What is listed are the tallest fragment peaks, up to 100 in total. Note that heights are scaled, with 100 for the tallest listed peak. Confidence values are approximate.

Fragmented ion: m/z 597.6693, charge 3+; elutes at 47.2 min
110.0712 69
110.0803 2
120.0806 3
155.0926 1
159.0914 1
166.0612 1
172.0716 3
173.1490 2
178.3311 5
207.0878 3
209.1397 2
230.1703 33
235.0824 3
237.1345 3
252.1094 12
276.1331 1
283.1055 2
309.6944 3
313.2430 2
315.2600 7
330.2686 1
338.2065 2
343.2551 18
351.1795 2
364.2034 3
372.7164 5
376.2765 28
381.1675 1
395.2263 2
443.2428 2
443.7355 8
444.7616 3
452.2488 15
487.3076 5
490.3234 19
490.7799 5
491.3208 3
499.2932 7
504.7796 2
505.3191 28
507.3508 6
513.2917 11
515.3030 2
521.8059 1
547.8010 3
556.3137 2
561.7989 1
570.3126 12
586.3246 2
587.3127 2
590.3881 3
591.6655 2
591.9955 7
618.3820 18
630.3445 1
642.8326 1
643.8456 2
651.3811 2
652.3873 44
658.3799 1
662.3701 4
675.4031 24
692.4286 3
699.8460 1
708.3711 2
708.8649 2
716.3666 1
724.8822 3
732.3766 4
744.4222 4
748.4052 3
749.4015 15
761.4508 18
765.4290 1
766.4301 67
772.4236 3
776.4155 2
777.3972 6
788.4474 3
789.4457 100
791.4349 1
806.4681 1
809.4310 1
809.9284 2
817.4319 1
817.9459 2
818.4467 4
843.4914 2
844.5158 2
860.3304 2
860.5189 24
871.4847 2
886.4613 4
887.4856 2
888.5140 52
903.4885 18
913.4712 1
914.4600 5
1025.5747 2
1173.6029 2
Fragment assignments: 376.28 = y1 +K[TMT6plex], 505.32 = y2 +E, 652.39 = y3 +F, 766.43 = y4 +N, 903.49 = y5 +H, 452.25 = y5 2+, 587.31 = y8 2+ +GNV, 724.88 = y10 2+ +FQ, 343.26 = b1 +[TMT6plex]-I, 490.32 = b2 +F, 618.38 = b3 +Q, 675.40 = b4 +G, 789.45 = b5 +N, 888.51 = b6 +V, 1025.57 = b7 +H, 513.29 = b7 2+, 570.31 = b8 2+ +N, 643.85 = b9 2+ +F, 708.37 = b10 2+ +E, 487.31 = y2-H2O, 749.40 = y4-NH3, 886.46 = y5-NH3, 443.24 = y5-H2O 2+, 443.74 = y5-NH3 2+, 642.83 = y9-NH3 2+, 716.37 = y10-NH3 2+, 658.38 = b4-NH3, 772.42 = b5-NH3, 871.48 = b6-NH3, 504.78 = b7-NH3 2+, 561.80 = b8-NH3 2+, 315.26 = a1, 590.39 = a3, 761.45 = a5, 860.52 = a6, 591.67 = precursor-H2O 3+, 592.00 = precursor-NH3 3+, 172.07 = GN internal, 209.14 = VH-CO internal, 237.13 = VH internal, 252.11 = HN internal, 276.13 = FQ internal, 351.18 = NVH internal, 110.07 = immonium H, 120.08 = immonium F, 230.17 = cleaved tag
Assignment: [TMT6plex]-IFQGNVHNFEK[TMT6plex]
Certainty: 0.99
Other contenders: nothing close
Calculated monoisotopic mass: 1789.9881 Da
Mass error: -1.1 ppm
Matched intensity: 83%
Bonds covered: 10 of 10
Protein's organism: Homo sapiens
Precursor neutral mass: 1789.986 Da
Order taken from the database: none

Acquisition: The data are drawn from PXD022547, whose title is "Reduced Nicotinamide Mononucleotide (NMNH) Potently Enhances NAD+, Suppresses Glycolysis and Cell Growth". In terms of species, the sample is from Homo sapiens. The protease here was trypsin. Note that the data were acquired on Orbitrap Fusion Lumos with HCD fragmentation.